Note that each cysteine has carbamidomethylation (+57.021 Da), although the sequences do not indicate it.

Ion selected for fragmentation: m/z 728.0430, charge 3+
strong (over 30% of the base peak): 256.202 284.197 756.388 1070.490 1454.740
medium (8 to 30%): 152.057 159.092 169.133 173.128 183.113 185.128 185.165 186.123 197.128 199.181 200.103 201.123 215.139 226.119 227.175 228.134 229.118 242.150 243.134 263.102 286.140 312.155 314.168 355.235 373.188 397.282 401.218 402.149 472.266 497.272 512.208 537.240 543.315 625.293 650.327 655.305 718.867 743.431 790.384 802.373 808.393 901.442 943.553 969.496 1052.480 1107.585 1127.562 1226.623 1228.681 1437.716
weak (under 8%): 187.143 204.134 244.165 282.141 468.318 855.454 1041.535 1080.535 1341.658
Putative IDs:
- LNSDPQFVLAQNVGTTHDLL (confidence 0.90)
Mass error: +0.3 ppm
Matched intensity: 15%
Bond coverage: 8 of 19
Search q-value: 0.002
Protein match: Bleomycin hydrolase (Blmh, Q8R016)
Position in protein: 18-37
Organism: Mus musculus
Precursor neutral mass: 2181.107 Da
Termini: one end was not made by the enzyme
Fragment annotation: y2-H2O = 227.175 | b2 = 228.134 | y4 = 497.272 | b6 = 655.305 | y7 = 756.388 | b7 = 802.373 | y8 = 855.454 | b8 = 901.442 | y9 = 969.496 | y10-NH3 = 1080.535

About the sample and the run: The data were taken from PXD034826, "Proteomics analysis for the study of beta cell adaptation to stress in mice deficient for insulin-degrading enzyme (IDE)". The sample was obtained from Mus musculus. The sample: strain: NOD; material: pancreatic islets. Protease: trypsin. Instrument of acquisition: timsTOF. Multiply charged fragments may be listed at their singly charged m/z, since the data were charge-deconvoluted.